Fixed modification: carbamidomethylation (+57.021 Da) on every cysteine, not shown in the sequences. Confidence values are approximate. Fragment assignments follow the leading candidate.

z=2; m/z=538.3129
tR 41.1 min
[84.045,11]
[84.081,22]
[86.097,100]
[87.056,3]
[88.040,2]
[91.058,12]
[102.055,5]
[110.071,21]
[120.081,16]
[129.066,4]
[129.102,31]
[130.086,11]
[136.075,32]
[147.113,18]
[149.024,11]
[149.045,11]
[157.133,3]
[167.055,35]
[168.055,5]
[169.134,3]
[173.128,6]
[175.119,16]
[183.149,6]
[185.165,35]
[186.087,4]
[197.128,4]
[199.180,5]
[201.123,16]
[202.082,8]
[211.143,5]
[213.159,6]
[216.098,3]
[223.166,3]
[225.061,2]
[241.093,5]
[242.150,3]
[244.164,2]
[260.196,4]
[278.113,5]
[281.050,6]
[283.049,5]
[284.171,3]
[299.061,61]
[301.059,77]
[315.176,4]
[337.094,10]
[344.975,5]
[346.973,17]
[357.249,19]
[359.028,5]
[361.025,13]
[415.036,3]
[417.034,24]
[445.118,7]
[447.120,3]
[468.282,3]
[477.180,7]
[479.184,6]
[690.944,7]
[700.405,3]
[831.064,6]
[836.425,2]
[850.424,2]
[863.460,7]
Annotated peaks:
147.113  y(1)
260.196  y(2)
357.249  y(3)
863.460  y(7)
213.159  b(2)
129.102  y(1)-18
130.086  y(1)-17
468.282  y(4)-17
185.165  a(2)
84.045  immonium Q-17
84.081  immonium K-17
86.097  immonium L/I
87.056  immonium N
136.075  immonium Y
Interpretation: VIYNTQPIK
Posterior probability: 0.99
Molecular formula: C50H82N12O14
Mass error: +3.6 ppm
Bonds covered: 4 of 8
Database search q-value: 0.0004
Protein: Tegumental antigen (SmTAL10, G4VRC7)
Residues: 140-148
Taxon: Schistosoma mansoni
Stretches of unproven order: V1-I2, Y3-Q6

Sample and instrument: In terms of species, the sample is from Schistosoma mansoni. Conditions of this sample: material: male posterior third (back end); time: adult, 45 days after mouse infection; sex: male. Protease used: trypsin.